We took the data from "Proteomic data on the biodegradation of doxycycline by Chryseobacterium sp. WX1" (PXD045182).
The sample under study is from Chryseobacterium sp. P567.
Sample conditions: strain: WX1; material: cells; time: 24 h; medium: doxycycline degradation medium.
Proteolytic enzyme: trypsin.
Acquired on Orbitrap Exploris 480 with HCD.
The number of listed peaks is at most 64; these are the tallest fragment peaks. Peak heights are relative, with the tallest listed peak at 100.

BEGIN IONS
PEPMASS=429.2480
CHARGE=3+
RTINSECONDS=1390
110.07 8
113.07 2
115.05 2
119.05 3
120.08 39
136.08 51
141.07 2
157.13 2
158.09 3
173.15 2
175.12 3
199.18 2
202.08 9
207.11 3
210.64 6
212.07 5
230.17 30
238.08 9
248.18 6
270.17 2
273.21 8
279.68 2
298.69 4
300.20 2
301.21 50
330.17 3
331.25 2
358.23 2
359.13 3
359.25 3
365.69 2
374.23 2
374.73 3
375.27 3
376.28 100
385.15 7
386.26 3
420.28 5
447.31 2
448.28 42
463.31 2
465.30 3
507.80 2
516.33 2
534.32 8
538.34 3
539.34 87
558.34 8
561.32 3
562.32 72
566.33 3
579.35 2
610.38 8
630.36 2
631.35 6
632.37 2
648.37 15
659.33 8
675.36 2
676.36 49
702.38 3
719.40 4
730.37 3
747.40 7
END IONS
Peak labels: 120.08 (Imm-F), 136.08 (Imm-Y), 230.17 (cleaved tag), 270.17 (y2(2+)), 273.21 (a1), 301.21 (b1), 359.25 (y1-NH3), 376.28 (y1), 420.28 (a2), 448.28 (b2), 534.32 (a3), 539.34 (y2), 562.32 (b3), 610.38 (y3), 648.37 (a4), 659.33 (b4-NH3), 676.36 (b4), 719.40 (a5), 730.37 (b5-NH3), 747.40 (b5)
Proposed peptides:
1. (tmt)-AFNNAYK(tmt) (0.99)
PTMs: a TMT 6/10/11-plex tag on the N-terminus and a TMT 6/10/11-plex tag on K7; Chemical formula: C54[13C]8H94N12[15N]2O15; Calculated monoisotopic mass: 1284.7232 Da; Bond coverage: 6 of 6; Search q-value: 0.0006; Protein: M28 family peptidase (EU348_21680, A0A411DTE9); Position in protein: 38-44; Observed mass: 1284.722 Da; Order not shown by the fragments: none